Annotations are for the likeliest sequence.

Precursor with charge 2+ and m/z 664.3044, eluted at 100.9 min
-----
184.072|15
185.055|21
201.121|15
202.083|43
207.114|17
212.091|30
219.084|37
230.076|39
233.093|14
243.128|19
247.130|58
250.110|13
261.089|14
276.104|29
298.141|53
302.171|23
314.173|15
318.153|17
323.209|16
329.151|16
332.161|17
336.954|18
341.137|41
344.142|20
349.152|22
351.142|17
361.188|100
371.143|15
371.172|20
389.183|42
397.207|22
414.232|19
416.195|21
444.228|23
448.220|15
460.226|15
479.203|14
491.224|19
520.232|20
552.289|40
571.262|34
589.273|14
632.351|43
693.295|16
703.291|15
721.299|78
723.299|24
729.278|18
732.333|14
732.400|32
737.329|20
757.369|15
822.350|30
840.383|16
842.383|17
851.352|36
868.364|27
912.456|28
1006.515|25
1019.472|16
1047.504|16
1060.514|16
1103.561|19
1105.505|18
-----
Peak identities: 219.084 b2 | 247.130 y2 | 276.104 b3 | 344.142 y3-NH3 | 349.152 int NSF | 361.188 int FVN | 371.172 b4-H2O | 389.183 b4 | 416.195 int GIMN | 448.220 int NSFV | 520.232 b5 | 703.291 b7-H2O | 721.299 b7 | 840.383 a8 | 851.352 b8-NH3 | 868.364 b8
Putative peptide: AM[Oxidation]GIMNSFVNDI (strong, 95%)
PTMs: oxidation on M2; Molecular formula: C56H90N14O19S2; Calculated mass: 1326.5948 Da; Matched intensity: 34%; Bond coverage: 7 of 11; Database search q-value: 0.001; Neutral mass: 1326.594 Da

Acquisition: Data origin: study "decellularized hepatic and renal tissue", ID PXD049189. The sample is from Mus musculus. Proteins were proteolysed with trypsin. Run on impact II.